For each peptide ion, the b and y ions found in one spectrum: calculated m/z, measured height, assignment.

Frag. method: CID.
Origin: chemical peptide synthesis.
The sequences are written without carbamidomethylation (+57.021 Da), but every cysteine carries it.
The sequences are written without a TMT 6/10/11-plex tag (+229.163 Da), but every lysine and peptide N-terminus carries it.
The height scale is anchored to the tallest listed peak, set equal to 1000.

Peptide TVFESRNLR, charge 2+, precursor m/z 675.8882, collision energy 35
[288.203,20] y2
[331.218,60] b1
[402.246,60] y3
[430.286,70] b2
[475.269,40] b6^2
[510.783,20] y8^2
[532.290,60] b7^2
[558.347,20] y4
[577.355,70] b3
[588.832,220] b8^2
[645.379,1000] y5
[706.397,340] b4
[774.422,20] y6
[793.429,30] b5
[921.490,40] y7
[949.530,30] b6
[1020.559,30] y8
[1063.573,30] b7
[1176.657,130] b8

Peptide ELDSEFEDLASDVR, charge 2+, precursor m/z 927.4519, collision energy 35
[274.187,120] y2
[359.213,190] b1
[389.214,20] y3
[472.297,140] b2
[476.246,40] y4
[547.283,130] y5
[587.324,950] b3
[660.367,980] y6
[674.356,80] b4
[691.807,20] y12^2
[748.349,10] y13^2
[775.394,260] y7
[803.398,290] b5
[904.437,80] y8
[950.467,110] b6
[1051.505,250] y9
[1079.509,200] b7
[1180.548,50] y10
[1194.536,1000] b8
[1267.580,900] y11
[1307.620,150] b9
[1378.658,120] b10
[1382.607,150] y12
[1465.690,30] b11
[1495.691,150] y13
[1580.717,460] b12
[1679.785,120] b13

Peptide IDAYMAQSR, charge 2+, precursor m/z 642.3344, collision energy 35
[231.127,20] y4^2
[262.151,20] y2
[343.254,170] b1
[390.210,20] y3
[458.281,1000] b2
[461.247,70] y4
[529.318,140] b3
[592.287,80] y5
[692.382,300] b4
[755.350,130] y6
[823.422,350] b5
[826.388,910] y7
[894.459,240] b6
[941.415,420] y8
[1022.518,180] b7
[1109.550,100] b8

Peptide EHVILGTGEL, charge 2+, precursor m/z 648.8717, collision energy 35
[318.166,20] y3
[359.213,10] b1
[411.258,80] b5^2
[419.214,40] y4
[439.768,150] b6^2
[476.235,170] y5
[490.292,120] b7^2
[496.272,60] b2
[518.803,60] b8^2
[583.324,1000] b9^2
[589.319,250] y6
[595.340,190] b3
[702.403,80] y7
[708.424,470] b4
[801.472,20] y8
[821.508,540] b5
[878.530,120] b6
[979.577,50] b7
[1036.599,30] b8

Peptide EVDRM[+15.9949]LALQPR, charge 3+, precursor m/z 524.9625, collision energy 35
[365.208,750] b4^2
[513.314,250] y4
[573.308,1000] b3
[584.352,250] y5
[651.358,500] b9^2

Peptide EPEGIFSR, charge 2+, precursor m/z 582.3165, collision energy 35
[175.119,40] y1
[262.151,10] y2
[359.213,470] b1
[409.219,20] y3
[456.266,30] b2
[522.303,10] y4
[585.308,20] b3
[642.330,130] b4
[708.367,10] y6
[755.414,310] b5
[805.420,1000] y7
[902.482,170] b6
[989.514,100] b7

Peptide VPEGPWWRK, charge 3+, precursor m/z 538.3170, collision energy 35
[329.239,280] b1
[359.732,20] y3^2
[376.276,120] y1
[426.291,10] b2
[501.298,20] y5^2
[529.808,820] y6^2
[555.334,420] b3
[594.330,20] y7^2
[612.355,100] b4
[619.338,60] b8^2
[642.856,1000] y8^2
[895.488,50] b6
[904.535,10] y4

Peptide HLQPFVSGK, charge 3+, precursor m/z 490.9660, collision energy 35
[217.152,11] y2^2
[304.690,44] b3^2
[310.202,11] y4^2
[353.216,22] b4^2
[376.276,1000] y1
[426.750,220] b5^2
[432.263,286] y6^2
[433.297,121] y2
[476.284,330] b6^2
[480.313,22] b2
[519.800,55] b7^2
[520.329,286] y3
[548.311,11] b8^2
[608.372,187] b3
[619.398,88] y4
[852.493,11] b5
[863.519,11] y6

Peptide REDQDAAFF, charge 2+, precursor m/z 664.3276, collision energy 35
[313.155,100] y2
[379.703,40] b4^2
[386.271,60] b1
[437.217,1000] b5^2
[455.229,30] y4
[472.735,230] b6^2
[508.254,750] b7^2
[515.314,40] b2
[570.256,30] y5
[581.788,920] b8^2
[630.341,430] b3
[698.314,60] y6
[758.399,20] b4
[873.426,90] b5
[944.464,80] b6
[1015.501,280] b7
[1162.569,40] b8